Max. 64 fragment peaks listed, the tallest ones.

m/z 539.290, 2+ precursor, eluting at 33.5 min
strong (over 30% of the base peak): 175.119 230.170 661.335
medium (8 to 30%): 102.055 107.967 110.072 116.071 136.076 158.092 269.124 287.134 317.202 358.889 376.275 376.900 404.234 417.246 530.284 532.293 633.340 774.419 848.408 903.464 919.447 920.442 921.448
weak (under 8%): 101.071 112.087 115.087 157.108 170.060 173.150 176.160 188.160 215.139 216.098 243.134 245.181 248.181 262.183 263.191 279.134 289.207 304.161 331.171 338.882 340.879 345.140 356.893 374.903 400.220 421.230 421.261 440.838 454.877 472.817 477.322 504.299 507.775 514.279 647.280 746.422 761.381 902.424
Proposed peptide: [TMT6plex]-SSQELER
ID confidence: very high
Could also be: none
Elemental formula: C41[13C]4H77N12[15N]O17
Calculated monoisotopic mass: 1076.5665 Da
Bonds covered: 6 of 6
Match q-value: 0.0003
Species: Mus musculus
Marked peaks: 175.119: y1, 661.335: b4, 230.170: intact tag, 532.293: b3, 158.092: y1-17, 633.340: a4, 774.419: b5, 903.464: b6, 102.055: imm(E), 417.246: y3, 317.202: b1, 404.234: b2, 287.134: y2-17, 530.284: prec-18^2+, 761.381: y6, 345.140: SQE internal, 112.087: imm(R-17), 289.207: a1, 216.098: SQ internal, 243.134: EL internal, 215.139: EL-28 internal, 101.071: imm(Q), 304.161: y2, 504.299: a3, 514.279: b3-18, 157.108: y1-18, 400.220: y3-17, 746.422: a5

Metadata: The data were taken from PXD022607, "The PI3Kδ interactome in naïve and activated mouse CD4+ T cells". Derived from Mus musculus. Proteins were cut into peptides with trypsin. These are HCD spectra acquired on Q Exactive Plus.